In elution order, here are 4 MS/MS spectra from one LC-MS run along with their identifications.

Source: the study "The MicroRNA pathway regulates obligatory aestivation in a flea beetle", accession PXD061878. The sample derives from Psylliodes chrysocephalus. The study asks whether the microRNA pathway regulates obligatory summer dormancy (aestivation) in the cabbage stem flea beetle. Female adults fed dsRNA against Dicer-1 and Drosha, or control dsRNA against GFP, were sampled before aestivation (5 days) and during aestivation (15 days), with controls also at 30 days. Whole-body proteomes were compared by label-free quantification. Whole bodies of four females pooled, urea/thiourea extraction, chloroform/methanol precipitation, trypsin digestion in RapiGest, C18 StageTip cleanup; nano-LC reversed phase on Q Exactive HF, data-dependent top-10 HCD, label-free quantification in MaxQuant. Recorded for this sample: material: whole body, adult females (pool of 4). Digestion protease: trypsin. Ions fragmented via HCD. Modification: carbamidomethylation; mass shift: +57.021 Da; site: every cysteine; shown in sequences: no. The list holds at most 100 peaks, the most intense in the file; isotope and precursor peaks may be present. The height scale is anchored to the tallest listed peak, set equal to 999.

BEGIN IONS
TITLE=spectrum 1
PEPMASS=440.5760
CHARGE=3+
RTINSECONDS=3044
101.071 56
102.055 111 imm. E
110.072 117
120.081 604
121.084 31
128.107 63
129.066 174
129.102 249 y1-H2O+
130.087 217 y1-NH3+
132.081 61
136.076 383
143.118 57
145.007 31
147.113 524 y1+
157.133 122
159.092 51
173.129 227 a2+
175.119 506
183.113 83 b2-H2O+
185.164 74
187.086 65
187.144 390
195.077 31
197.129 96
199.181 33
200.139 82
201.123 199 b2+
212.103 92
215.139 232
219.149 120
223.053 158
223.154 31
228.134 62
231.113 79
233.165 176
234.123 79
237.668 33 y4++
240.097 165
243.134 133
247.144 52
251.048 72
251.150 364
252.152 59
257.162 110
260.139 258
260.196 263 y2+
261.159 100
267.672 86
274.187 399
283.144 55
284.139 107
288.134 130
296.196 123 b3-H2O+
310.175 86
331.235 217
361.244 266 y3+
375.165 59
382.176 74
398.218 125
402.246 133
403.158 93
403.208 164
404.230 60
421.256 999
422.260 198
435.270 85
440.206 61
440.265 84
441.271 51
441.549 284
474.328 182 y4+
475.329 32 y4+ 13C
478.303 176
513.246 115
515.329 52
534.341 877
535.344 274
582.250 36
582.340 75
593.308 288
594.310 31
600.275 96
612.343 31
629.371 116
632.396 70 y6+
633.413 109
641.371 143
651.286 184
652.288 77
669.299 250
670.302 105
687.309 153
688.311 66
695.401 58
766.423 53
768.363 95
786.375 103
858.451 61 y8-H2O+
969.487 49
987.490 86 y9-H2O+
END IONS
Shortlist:
- VTIEEDGTITIK with an M+1 precursor (99%)
Mods: none
Elemental formula: C57H99N13O22
Observed mass: 1318.706 Da (M+1 peak)
Residues the ladder does not order: V1-T2, I3-D6, G7-T8

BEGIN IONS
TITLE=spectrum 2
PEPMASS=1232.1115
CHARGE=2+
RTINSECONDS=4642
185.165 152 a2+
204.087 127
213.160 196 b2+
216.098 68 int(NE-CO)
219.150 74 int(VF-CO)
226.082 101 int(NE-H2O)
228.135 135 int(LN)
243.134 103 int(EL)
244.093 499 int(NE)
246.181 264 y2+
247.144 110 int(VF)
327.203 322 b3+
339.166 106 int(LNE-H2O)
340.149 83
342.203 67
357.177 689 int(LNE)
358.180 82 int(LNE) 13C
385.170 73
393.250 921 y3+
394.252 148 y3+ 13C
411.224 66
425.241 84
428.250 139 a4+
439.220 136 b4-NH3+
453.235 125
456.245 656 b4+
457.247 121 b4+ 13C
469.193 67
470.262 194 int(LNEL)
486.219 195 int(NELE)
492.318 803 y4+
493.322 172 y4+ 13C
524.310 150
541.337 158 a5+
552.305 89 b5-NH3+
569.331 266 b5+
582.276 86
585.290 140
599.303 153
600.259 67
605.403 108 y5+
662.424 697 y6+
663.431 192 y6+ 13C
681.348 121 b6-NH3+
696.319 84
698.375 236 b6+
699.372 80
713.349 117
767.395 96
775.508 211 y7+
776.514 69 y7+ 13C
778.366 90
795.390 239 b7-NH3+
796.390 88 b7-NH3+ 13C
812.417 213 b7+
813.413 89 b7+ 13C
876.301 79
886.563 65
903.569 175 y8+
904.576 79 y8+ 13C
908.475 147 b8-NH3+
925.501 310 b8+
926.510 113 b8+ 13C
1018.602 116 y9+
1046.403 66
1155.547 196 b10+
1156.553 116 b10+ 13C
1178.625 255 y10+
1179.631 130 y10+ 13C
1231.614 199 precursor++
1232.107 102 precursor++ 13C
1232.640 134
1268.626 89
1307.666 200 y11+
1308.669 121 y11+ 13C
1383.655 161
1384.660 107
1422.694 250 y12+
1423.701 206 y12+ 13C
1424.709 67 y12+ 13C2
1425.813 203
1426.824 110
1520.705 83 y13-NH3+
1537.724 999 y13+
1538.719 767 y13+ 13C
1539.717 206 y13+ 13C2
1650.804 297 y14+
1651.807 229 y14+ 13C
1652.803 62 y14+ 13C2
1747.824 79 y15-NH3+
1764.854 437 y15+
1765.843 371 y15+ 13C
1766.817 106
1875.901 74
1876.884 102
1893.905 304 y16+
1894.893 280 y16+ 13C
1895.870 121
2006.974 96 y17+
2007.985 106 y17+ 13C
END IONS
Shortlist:
- VLNELENIDDECDQLGIVFVK with an M+1 precursor (99%)
Mods: only the fixed ones
Elemental formula: C107H172N26O38S
Observed mass: 2462.208 Da (M+1 peak)
Residues the ladder does not order: V1-L2, V20-K21

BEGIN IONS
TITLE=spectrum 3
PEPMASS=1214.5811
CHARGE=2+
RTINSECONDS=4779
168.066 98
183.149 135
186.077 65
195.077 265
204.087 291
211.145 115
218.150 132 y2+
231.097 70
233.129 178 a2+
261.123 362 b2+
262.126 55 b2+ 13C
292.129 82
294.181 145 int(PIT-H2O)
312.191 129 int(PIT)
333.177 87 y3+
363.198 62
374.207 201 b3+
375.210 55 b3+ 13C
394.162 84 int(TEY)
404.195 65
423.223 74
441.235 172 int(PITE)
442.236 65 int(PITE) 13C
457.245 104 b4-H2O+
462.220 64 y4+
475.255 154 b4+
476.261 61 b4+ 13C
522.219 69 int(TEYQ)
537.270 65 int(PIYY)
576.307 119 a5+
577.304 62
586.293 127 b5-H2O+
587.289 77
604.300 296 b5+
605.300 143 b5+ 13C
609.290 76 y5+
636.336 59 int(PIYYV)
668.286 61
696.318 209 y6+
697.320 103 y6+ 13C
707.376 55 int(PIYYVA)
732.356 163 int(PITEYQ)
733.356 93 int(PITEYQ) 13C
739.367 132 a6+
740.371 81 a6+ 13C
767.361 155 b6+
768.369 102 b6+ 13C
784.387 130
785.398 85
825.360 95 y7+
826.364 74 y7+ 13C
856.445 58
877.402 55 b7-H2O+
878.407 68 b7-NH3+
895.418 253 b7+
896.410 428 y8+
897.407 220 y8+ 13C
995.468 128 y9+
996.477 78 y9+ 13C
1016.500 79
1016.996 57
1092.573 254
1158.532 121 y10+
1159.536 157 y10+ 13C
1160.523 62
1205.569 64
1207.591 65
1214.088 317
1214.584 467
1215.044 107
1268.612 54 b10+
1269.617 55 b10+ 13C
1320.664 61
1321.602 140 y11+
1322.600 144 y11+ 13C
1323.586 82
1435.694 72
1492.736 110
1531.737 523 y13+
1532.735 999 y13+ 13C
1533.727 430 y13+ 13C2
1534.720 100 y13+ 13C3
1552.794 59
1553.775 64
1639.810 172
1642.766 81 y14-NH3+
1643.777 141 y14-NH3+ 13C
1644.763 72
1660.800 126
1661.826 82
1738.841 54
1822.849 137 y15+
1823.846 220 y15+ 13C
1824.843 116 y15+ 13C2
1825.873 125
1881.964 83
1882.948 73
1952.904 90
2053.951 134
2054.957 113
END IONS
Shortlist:
- YPITEYQPIYYVAESFEDAK with an M+2 precursor (99%)
Mods: none
Elemental formula: C115H160N22O36
Observed mass: 2427.148 Da (M+2 peak)
Residues the ladder does not order: Y1-P2, P8-I9, A19-K20

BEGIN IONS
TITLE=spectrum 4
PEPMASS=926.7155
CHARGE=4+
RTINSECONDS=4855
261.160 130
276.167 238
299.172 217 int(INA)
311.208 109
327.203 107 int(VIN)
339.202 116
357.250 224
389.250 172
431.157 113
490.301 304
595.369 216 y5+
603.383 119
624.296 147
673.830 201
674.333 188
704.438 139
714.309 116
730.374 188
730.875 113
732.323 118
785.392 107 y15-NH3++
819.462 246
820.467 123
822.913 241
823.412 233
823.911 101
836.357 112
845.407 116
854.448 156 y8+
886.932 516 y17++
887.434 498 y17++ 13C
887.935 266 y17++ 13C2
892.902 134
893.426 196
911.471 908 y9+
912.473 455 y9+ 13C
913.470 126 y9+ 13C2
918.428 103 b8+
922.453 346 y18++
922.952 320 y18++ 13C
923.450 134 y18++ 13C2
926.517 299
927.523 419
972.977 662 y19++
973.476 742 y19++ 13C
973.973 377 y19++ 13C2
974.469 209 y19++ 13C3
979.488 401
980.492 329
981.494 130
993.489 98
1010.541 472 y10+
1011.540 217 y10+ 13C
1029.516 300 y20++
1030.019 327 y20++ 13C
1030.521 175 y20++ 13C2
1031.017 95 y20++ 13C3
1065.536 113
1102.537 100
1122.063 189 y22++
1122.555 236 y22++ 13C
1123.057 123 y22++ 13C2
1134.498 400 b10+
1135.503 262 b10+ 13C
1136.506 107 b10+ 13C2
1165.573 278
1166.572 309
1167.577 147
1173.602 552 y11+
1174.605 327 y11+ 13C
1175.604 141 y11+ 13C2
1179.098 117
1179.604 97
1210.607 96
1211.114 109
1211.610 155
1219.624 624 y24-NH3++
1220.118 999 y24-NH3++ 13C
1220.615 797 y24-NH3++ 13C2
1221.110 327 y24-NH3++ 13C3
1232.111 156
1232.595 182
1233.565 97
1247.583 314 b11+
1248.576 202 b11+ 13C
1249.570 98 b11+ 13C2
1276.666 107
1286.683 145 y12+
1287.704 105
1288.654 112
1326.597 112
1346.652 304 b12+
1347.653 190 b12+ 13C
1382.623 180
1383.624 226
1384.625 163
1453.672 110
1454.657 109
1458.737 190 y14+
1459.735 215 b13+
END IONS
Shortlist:
- LILDSSCETDIVINAITAGEQGDIYVGGSDGHIIR with an M+2 precursor (99%)
Mods: only the fixed ones
Elemental formula: C158H257N43O57S
Observed mass: 3702.833 Da (M+2 peak)
Residues the ladder does not order: L1-E8, T9-D10, N14-A15, G19-Q21, G22-D23, G28-D30, G31-R35